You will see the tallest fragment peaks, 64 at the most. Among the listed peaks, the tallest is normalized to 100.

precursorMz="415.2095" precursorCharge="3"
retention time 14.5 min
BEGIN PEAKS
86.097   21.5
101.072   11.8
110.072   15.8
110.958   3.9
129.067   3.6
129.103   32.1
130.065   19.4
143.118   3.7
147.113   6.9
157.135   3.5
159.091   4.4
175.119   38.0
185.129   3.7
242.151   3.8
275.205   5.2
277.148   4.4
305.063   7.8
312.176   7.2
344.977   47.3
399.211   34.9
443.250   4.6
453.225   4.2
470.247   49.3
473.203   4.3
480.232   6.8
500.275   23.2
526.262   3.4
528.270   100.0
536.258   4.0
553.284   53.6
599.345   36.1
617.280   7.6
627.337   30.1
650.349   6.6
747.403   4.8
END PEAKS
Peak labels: [(101.072, "internal AG-CO"), (110.072, "immonium H"), (129.067, "internal AG"), (159.091, "immonium W"), (175.119, "y(1)"), (312.176, "y(2)"), (399.211, "y(3)"), (453.225, "y(4)-NH3"), (470.247, "y(4)"), (480.232, "y(8)++"), (500.275, "a(5)"), (528.270, "b(5)"), (553.284, "y(5)-CH4SO"), (599.345, "a(6)"), (617.280, "y(5)"), (627.337, "b(6)")]
Best candidate: RAGWGVM(+15.99)ASHR (prob. 0.99)
Chemical formula: C52H82N20O14S | Monoisotopic mass: 1242.6040 Da | Precursor mass error: +2.1 ppm | Backbone bonds with an ion: 7 of 10 | Neutral mass: 1242.607 Da | Residues whose order the peaks leave open: R1-G3, W4-G5

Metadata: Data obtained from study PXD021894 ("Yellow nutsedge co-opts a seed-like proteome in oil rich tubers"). The study asks whether oil-rich, desiccation-tolerant tubers of yellow nutsedge accumulate a seed-like proteome. Proteomes of four stages of tuber development, in five replicates, were compared with roots and leaves. A lipid-droplet enriched fraction was also analysed. Experimental condition: organism: Cyperus esculentus var. sativus. Proteolysis: trypsin. Instrument = Q Exactive HF; fragmentation = HCD.